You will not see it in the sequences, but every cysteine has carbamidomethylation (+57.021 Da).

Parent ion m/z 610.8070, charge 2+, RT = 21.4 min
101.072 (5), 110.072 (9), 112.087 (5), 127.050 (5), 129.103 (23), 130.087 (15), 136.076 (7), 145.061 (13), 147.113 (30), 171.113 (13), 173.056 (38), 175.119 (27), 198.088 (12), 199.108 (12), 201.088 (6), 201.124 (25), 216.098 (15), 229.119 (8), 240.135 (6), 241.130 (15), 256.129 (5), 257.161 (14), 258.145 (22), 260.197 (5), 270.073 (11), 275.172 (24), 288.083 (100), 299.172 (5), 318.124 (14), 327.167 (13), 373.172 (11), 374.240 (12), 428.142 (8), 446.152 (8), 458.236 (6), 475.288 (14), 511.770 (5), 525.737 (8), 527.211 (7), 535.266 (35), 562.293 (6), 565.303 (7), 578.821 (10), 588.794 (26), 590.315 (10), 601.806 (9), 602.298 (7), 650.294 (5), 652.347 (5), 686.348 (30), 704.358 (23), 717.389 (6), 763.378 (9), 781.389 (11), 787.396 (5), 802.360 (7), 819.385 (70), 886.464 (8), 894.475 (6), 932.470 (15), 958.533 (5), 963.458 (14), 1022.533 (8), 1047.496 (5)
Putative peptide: TRAELDTVCR [confident, 99%]
Modified residues: only the fixed ones
Elemental formula: C48H85N17O18S
Share of listed intensity explained: 21%
Cleavages seen: 7 of 9
Neutral mass: 1219.599 Da
Peak assignments: 175.119 -> y1 | 535.266 -> y4 | 650.294 -> y5 | 763.378 -> y6 | 963.458 -> y8 | 458.236 -> b4 | 686.348 -> b6 | 787.396 -> b7 | 886.464 -> b8 | 318.124 -> y2-NH3 | 241.130 -> b2-NH3 | 601.806 -> prec-H2O++ | 602.298 -> prec-NH3++ | 112.087 -> imm. R-NH3

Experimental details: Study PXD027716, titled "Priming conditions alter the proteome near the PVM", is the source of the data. Derived from Mus musculus. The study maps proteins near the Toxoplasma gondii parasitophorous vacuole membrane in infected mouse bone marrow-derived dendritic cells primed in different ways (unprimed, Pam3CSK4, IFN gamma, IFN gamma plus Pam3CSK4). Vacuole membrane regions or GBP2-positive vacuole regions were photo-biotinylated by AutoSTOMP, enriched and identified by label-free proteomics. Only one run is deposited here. Conditions of this sample: strain: T. gondii ME49 expressing GFP and luciferase; material: bone marrow-derived dendritic cells; treatment: Toxoplasma gondii infection; time: 2 h post-infection. Protease used: trypsin. Fragmentation by HCD; spectra measured on Q Exactive HF.